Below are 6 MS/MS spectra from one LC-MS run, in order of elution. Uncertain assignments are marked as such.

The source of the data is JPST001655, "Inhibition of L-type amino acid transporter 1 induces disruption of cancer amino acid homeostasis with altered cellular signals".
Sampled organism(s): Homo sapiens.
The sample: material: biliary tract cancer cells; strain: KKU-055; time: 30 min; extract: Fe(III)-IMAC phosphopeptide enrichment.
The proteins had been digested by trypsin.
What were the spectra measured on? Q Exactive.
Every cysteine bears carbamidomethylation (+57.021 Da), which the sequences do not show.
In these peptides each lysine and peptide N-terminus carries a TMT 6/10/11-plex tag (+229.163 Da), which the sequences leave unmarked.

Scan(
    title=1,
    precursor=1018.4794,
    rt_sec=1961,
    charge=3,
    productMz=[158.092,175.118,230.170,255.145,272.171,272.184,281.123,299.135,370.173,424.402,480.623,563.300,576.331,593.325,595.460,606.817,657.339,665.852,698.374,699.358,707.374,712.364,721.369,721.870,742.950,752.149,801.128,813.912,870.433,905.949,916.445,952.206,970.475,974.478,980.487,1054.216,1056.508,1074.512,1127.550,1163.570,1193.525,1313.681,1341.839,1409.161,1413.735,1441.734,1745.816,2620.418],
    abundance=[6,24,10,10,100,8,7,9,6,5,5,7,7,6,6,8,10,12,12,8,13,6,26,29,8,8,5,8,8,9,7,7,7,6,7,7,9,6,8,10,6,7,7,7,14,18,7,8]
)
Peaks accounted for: 272.171 y2; 721.870 b11²⁺ iso1; 721.369 b11²⁺; 175.118 y1; 1441.734 b11; 1413.735 a11; 698.374 b4-NH3; 255.145 y2-NH3; 230.170 cleaved tag; 657.339 b10²⁺; 299.135 internal-PSN; 905.949 b15²⁺; 606.817 b9²⁺; 870.433 b14²⁺; 1313.681 b10; 916.445 y9-H3PO4; 563.300 b8²⁺; 281.123 internal-PSN-H2O; 712.364 b11-H2O²⁺; 1074.512 y11-H3PO4; 158.092 y1-NH3; 370.173 internal-PSNA
Best candidate: SQNRPQGQSTQPSNAAGTNTTSAST[Phospho]PR - 0.55; alternatively SQNRPQGQSTQPSNAAGTNTTS[Phospho]ASTPR - 0.10; alternatively SQNRPQGQSTQPSNAAGTNTT[Phospho]SASTPR - 0.10; alternatively SQNRPQGQSTQPSNAAGTNT[Phospho]TSASTPR - 0.10
The doubt is over which residue is modified.

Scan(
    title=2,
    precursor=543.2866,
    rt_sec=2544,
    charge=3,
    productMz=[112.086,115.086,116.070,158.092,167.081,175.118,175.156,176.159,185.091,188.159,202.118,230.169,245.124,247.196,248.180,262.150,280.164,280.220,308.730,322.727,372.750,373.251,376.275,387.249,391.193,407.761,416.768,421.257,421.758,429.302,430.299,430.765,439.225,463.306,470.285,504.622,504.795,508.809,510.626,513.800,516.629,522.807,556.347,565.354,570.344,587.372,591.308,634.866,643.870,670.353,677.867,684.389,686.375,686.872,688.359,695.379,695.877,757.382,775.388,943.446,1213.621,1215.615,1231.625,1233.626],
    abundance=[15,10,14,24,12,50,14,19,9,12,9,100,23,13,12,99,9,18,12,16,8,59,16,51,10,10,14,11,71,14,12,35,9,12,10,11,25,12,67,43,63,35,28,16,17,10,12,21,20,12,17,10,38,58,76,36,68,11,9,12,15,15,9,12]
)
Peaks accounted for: 230.169 cleaved tag; 262.150 y2; 688.359 y6; 421.758 b4-H3PO4²⁺; 510.626 p-H3PO4³⁺; 387.249 b3²⁺; 175.118 y1; 513.800 b6-H3PO4²⁺; 158.092 y1-NH3; 245.124 y2-NH3; 634.866 b8-H3PO4²⁺; 570.344 b7-H3PO4²⁺; 322.727 b2²⁺; 112.086 imm(R-NH3); 943.446 y9-H3PO4; 591.308 y5; 670.353 y6-H2O; 757.382 y7-H3PO4; 470.285 b5-H3PO4²⁺; 391.193 y3
Best candidate: KGES[Phospho]PSLESR - 0.99
Intensity explained: 46%
Order taken from the database: K1-G2, S6-L7

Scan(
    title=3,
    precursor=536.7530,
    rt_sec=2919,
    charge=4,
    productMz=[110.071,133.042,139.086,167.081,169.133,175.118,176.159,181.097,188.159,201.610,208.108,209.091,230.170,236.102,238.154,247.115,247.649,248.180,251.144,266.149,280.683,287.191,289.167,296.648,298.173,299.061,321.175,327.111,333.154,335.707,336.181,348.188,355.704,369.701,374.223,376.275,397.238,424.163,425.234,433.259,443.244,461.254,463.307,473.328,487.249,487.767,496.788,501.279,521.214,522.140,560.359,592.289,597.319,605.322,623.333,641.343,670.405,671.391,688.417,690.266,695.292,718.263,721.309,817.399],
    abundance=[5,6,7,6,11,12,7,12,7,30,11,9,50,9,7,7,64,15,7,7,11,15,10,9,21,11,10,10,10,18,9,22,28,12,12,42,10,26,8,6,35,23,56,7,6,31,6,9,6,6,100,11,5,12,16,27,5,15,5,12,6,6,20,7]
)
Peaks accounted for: 560.359 y3; 463.307 y2; 230.170 cleaved tag; 376.275 y1; 443.244 b3-H2O; 641.343 b5-H3PO4; 461.254 b3; 721.309 b5-H2O; 335.707 y4-H2O²⁺; 671.391 y4-NH3; 287.191 b1; 374.223 b2; 280.683 y3²⁺; 522.140 internal-PPCS[Phospho]; 433.259 a3; 133.042 imm(C(cam)); 718.263 internal-PPCS[Phospho]PV; 688.417 y4; 670.405 y4-H2O
Best candidate: GSSPT[Phospho]PPCS[Phospho]PVQPSK - 0.60; alternatively GSS[Phospho]PTPPCS[Phospho]PVQPSK - 0.40
The doubt is over which residue is modified.

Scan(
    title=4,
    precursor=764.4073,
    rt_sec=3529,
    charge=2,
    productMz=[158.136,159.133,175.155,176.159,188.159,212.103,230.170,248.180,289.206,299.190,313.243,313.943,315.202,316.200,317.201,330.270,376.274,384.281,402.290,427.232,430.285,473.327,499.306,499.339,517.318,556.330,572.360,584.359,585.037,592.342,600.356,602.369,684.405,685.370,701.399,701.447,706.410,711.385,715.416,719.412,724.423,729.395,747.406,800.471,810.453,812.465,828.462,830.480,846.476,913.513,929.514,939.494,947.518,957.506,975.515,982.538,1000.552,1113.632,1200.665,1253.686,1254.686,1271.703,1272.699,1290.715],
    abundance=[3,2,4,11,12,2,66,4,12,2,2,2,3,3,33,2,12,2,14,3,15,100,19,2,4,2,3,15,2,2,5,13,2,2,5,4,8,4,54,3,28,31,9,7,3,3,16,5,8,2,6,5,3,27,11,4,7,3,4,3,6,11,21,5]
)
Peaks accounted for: 473.327 y2; 230.170 cleaved tag; 715.416 p-H3PO4²⁺; 317.201 b1; 729.395 b5-H3PO4; 957.506 b7-H3PO4; 499.306 b3-H2O; 828.462 b6-H3PO4; 430.285 b2; 584.359 y3-H2O; 402.290 a2; 602.369 y3; 376.274 y1; 289.206 a1; 1000.552 y7-H3PO4; 600.356 b4-H3PO4; 830.480 y5; 517.318 b3; 812.465 y5-H2O; 1113.632 y8-H3PO4; 684.405 y4-NH3; 913.513 y6-H3PO4
Best candidate: SLST[Phospho]EVEPK - 0.90; alternatively SLS[Phospho]TEVEPK - 0.05
The doubt is over which residue is modified.
Intensity explained: 67%
Order taken from the database: E5-V6

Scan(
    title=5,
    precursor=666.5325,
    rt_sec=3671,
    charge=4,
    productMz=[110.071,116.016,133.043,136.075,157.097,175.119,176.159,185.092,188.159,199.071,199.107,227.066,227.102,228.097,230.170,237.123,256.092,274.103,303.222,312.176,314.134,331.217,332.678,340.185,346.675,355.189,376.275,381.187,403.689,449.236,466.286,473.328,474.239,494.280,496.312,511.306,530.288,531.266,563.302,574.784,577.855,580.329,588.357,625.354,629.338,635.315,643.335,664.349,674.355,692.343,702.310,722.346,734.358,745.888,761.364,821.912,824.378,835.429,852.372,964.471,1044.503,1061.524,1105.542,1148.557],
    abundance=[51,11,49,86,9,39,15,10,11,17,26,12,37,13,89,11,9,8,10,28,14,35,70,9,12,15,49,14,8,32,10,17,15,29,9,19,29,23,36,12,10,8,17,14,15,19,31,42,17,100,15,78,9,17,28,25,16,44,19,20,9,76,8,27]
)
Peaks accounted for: 692.343 b4-H3PO4; 230.170 cleaved tag; 136.075 imm(Y); 722.346 y5; 1061.524 y8; 110.071 imm(H); 133.043 imm(C(cam)); 835.429 y6; 175.119 y1; 227.102 internal-PE; 563.302 b3-H3PO4; 331.217 b1; 449.236 y3; 494.280 b2; 312.176 y2; 1148.557 y9; 199.107 internal-PE-CO; 531.266 y8²⁺; 964.471 y7; 635.315 y4; 852.372 b5-H3PO4; 314.134 internal-SPE; 574.784 y9²⁺; 466.286 a2; 185.092 internal-SP; 303.222 a1; 256.092 internal-DGT-H2O; 340.185 internal-PEI; 157.097 internal-SP-CO; 1044.503 y8-NH3; 274.103 internal-DGT
Best candidate: TYS[Phospho]ECEDGTYSPEISWHHR - 0.99
Intensity explained: 63%
Order taken from the database: S3-Y10

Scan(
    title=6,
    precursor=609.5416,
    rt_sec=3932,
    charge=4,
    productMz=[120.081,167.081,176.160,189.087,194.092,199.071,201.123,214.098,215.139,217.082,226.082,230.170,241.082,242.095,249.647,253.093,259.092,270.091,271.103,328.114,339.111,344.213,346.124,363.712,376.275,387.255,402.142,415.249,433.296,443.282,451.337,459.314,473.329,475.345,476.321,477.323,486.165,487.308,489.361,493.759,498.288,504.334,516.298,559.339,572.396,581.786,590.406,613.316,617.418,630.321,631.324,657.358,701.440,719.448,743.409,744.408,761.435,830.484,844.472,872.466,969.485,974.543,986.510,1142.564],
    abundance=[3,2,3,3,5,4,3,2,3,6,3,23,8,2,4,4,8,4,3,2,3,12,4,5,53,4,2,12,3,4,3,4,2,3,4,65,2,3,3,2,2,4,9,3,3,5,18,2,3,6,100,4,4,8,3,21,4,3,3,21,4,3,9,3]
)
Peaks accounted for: 631.324 b4; 477.323 y2; 376.275 y1; 230.170 cleaved tag; 744.408 b5; 872.466 b6; 590.406 y3; 415.249 b2; 344.213 b1; 986.510 b7; 516.298 b3; 241.082 internal-EE-H2O; 259.092 internal-EE; 719.448 y4; 217.082 internal-TD; 387.255 a2; 199.071 internal-TD-H2O; 969.485 b7-NH3; 701.440 y4-H2O; 459.314 y2-H2O; 346.124 internal-SEE; 830.484 y5-H2O; 572.396 y3-H2O; 215.139 internal-LT; 189.087 internal-TD-CO; 844.472 a6; 1142.564 b9-H3PO4; 613.316 b4-H2O; 498.288 b3-H2O; 328.114 internal-SEE-H2O
Best candidate: NATDLQNSS[Phospho]MSEEELTK - 0.45; alternatively NATDLQNSSMS[Phospho]EEELTK - 0.25; alternatively NATDLQNS[Phospho]SMSEEELTK - 0.25
The doubt is over which residue is modified.